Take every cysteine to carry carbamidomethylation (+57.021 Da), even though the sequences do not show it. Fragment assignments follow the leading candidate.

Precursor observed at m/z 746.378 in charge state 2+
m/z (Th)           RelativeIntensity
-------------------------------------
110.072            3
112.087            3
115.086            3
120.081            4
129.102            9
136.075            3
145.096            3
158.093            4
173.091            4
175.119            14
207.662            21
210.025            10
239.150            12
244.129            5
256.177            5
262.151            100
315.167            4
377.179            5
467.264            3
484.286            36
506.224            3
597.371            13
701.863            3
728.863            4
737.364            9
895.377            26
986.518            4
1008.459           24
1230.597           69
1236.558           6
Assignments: 175.12 y1+ +R, 262.15 y2+ +S, 377.18 y3+ +D, 506.22 y4+ +E, 895.38 y7+ +PYE, 1008.46 y8+ +L, 256.18 b2+ +VR, 484.29 b4+ +LD, 597.37 b5+ +L, 1230.60 b10+, 158.09 y1-NH3+, 239.15 b2-NH3+, 467.26 b4-NH3+, 737.36 p-H2O++, 112.09 imm. R-NH3, 136.08 imm. Y
Peptide: VRLDLPYEEDSR - 0.99
Modified residues: none | Elemental formula: C64H102N18O23 | Explained intensity: 80% | Source protein: Ribonuclease PH (rph, A0A9R0P4U5) | Position in protein: 173-184 | Observed mass: 1490.741 Da

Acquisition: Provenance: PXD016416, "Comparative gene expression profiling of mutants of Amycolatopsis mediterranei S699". The sample under study is from Amycolatopsis mediterranei S699. Sample details: material: cells. Proteolysis: trypsin. Spectra were acquired on Q Exactive.